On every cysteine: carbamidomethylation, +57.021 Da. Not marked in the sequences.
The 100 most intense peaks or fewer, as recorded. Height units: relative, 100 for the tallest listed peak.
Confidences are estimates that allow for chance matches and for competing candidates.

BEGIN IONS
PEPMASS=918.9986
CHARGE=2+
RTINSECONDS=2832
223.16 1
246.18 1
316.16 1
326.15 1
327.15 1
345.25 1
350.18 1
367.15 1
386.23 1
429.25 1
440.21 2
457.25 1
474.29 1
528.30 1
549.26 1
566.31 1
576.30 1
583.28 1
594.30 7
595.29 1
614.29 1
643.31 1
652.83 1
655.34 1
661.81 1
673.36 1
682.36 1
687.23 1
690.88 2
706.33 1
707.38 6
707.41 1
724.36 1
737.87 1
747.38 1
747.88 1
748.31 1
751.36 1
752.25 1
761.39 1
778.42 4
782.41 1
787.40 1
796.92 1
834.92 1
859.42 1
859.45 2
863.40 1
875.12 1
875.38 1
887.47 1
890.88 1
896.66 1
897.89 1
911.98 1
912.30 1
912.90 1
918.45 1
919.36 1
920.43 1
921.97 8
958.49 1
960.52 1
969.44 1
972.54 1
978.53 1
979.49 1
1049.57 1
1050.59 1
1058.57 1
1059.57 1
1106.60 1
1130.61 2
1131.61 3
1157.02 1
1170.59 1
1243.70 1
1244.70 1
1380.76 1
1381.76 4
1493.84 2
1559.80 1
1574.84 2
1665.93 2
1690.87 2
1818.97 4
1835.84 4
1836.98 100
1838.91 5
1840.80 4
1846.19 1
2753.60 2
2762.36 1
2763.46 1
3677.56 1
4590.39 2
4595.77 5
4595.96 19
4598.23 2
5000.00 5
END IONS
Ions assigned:
- 246.18: y2
- 345.25: y3
- 474.29: y4
- 859.45: y8
- 972.54: y9
- 1059.57: y10
- 1130.61: y11
- 1243.70: y12
- 1380.76: y13
- 690.88: y13²⁺
- 1493.84: y14
- 1665.93: y16
- 457.25: b5
- 594.30: b6
- 707.38: b7
- 778.42: b8
- 978.53: b10
- 1049.57: b11
- 1106.60: b12
- 682.36: b14²⁺
- 1690.87: b17
- 326.15: b4-H2O
- 440.21: b5-NH3
- 761.39: b8-NH3
- 960.52: b10-H2O
- 673.36: b14-H2O²⁺
- 737.87: b15-H2O²⁺
- 787.40: b16-H2O²⁺
- 429.25: a5
- 1836.98: p
- 1244.70: y12+i
Best candidate: GNTALHIASLAGQEEVVK - almost certain, 99%
PTMs: none | Calculated mass: 1835.9741 Da | Share of listed intensity explained: 60% | Backbone bonds with an ion: 14 of 17 | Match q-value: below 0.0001 | Observed mass: 1835.983 Da | Stretches of unproven order: G1-N2, T3-A4, Q13-E14

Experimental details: The sample was sourced from Adineta vaga. Sample details: material: whole animal soluble protein extract. The protein sample was treated with trypsin for digestion. Instrument: timsTOF Pro.